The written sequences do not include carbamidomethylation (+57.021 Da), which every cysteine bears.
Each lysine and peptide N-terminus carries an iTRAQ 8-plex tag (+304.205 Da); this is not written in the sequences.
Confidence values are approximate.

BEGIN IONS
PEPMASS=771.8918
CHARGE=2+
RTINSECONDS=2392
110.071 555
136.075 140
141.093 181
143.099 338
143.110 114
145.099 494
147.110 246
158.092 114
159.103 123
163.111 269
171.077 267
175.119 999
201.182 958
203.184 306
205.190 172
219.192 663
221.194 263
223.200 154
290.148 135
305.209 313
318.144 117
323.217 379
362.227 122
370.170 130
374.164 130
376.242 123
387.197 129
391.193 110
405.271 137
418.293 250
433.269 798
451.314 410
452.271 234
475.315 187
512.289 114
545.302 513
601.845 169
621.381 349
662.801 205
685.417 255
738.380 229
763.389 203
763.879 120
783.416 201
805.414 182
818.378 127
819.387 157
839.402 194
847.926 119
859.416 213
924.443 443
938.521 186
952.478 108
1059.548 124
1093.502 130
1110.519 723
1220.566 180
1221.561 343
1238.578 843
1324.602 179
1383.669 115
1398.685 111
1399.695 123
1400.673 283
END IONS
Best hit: QWGEFTVSER
ID confidence: 0.99
Mods: only the fixed ones; Formula: C62[13C]7H103N18[15N]O21; Explained intensity: 25%; Backbone bonds with an ion: 6 of 9; Residues the ladder does not order: G3-E4, T6-V7, S8-E9
Ion assignments:
- y1 +R, 175.119
- y3 +SE, 391.193
- y6 +FTV, 738.380
- y8 +GE, 924.443
- y9 +W, 1110.519
- b1 +Q, 433.269
- b4 +WGE, 805.414
- b5 +F, 952.478
- y1-NH3, 158.092
- y3-NH3, 374.164
- y9-NH3, 1093.502
- a1, 405.271
- parent-NH3^2, 763.389

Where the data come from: The sample originates from Penaeus vannamei. Conditions of this sample: material: hepatopancreas; treatment: white spot syndrome virus infection; time: 12 h post infection. Enzymatic digestion was performed using trypsin. Instrument for these spectra: Q Exactive HF.